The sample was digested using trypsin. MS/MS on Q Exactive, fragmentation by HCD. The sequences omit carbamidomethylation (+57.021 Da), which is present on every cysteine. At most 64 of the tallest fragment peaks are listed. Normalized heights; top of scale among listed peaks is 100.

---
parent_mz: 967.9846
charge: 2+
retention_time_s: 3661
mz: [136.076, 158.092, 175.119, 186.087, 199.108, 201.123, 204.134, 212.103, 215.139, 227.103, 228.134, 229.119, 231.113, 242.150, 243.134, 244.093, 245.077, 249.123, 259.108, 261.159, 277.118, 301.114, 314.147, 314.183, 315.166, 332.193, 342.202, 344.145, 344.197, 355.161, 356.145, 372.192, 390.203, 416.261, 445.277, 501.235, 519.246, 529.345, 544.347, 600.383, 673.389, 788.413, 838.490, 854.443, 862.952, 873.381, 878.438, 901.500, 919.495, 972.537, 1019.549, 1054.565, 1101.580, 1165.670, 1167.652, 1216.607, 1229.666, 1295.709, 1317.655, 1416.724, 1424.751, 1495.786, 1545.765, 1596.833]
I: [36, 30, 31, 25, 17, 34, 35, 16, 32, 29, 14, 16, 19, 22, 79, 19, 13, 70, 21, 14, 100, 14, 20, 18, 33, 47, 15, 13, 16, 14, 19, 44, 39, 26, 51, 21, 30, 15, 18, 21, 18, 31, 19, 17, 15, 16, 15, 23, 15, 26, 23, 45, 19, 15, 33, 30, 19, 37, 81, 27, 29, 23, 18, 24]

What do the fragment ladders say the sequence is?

A precursor at m/z 967.9846 with charge 2+ means a neutral mass of 1933.955 Da.

y-ion series, C-terminus onward, starting at 19.018 (water plus a proton):
y2 204.134: +185.116 = possibly G + K (order not shown)
y3 332.193: +128.059 = Q
y4 445.277: +113.084 = L/I
y5 544.347: +99.070 = V
y6 673.389: +129.042 = E
y7 788.413: +115.024 = D
y8 901.500: +113.087 = L/I
y9 972.537: +71.037 = A
y10 1101.580: +129.043 = E
y11 1216.607: +115.027 = D
y12 1317.655: +101.048 = T
y13 1416.724: +99.069 = V
y14 1545.765: +129.041 = E
The gap from the last y ion to the whole peptide (MH+) is 389.20, which corresponds to unidentified residues

From the N-terminus, the b series, with one proton (1.007) as its origin:
b2 277.118: +276.111 = possibly E + F (order not shown)
b3 390.203: +113.085 = L/I
b4 519.246: +129.043 = E

The steps fix <276.111>LEVTDEALDEVLQ<185.116>, where a mass stands for residues that they leave open. L is written for L/I.

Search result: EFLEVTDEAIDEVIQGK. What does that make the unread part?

The gap of 276.111 is EF, calculated 276.111.
The gap of 185.116 is GK, calculated 185.116.
Whole peptide: calculated 1933.952 Da, measured 1933.955.

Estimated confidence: very high, 99%
Assignments: y2 (204.13) | y3 (332.19) | y4 (445.28) | y5 (544.35) | y6 (673.39) | y7 (788.41) | y8 (901.50) | y9 (972.54) | y10 (1101.58) | y11 (1216.61) | y12 (1317.66) | y13 (1416.72) | y14 (1545.77) | b2 (277.12) | b3 (390.20) | b4 (519.25) | y3-H2O (314.18) | y3-NH3 (315.17) | b2-H2O (259.11) | b3-H2O (372.19) | b4-H2O (501.24) | a2 (249.12) | int(QG-CO) (158.09) | int(QG) (186.09) | int(VT) (201.12) | int(LE-CO) (215.14) | int(EV) (229.12) | int(IQ) (242.15) | int(LE) (243.13) | int(DE) (245.08) | int(FL) (261.16) | int(LEV) (342.20) | int(DEV) (344.15)